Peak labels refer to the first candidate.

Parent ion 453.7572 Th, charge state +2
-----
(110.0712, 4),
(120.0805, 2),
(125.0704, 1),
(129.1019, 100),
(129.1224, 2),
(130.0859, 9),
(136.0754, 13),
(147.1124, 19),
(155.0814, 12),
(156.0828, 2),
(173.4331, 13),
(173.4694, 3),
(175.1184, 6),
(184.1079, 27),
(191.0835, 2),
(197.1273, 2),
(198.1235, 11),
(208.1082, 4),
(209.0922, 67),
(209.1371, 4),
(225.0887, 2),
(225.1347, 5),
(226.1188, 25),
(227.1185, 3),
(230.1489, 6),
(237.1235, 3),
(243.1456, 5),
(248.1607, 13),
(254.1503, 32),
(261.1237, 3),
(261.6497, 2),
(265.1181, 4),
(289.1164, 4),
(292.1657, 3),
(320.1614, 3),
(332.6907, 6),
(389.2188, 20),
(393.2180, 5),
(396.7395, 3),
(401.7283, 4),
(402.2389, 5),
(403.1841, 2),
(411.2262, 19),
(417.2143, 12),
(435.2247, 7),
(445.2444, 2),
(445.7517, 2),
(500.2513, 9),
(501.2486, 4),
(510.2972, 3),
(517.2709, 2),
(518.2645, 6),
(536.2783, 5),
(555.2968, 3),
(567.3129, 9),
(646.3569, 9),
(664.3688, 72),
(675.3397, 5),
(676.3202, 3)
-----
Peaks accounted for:
147.1124: y1 +K
248.1607: y2 +T
411.2262: y3 +Y
510.2972: y4 +V
567.3129: y5 +G
664.3688: y6 +P
332.6907: y6^2+
396.7395: y7^2+ +K
243.1456: b2 +NK
129.1019: y1-H2O
130.0859: y1-NH3
230.1489: y2-H2O
393.2180: y3-H2O
646.3569: y6-H2O
225.1347: b2-H2O
226.1188: b2-NH3
445.2444: precursor-NH3^2+
254.1503: int. PGV
320.1614: int. GVY
417.2143: int. PGVY
518.2645: int. PGVYT
136.0754: imm. Y
Proposed sequence: NKPGVYTK
Confidence in the match: confident
Modifications: none | Formula: C41H67N11O12 | Calculated monoisotopic mass: 905.4971 Da | Matched intensity: 59% | Backbone bonds with an ion: 7 of 7 | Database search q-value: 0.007 | Observed mass: 905.500 Da

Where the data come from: The material is from Fusobacterium nucleatum subsp. nucleatum ATCC 23726. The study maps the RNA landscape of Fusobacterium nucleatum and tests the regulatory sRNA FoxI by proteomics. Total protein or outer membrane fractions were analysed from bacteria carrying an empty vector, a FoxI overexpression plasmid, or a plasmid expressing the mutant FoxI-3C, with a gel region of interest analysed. The sample: strain: ATCC 23726. The sample was digested using trypsin. Fragmentation was carried out by HCD, with Orbitrap Fusion as the instrument.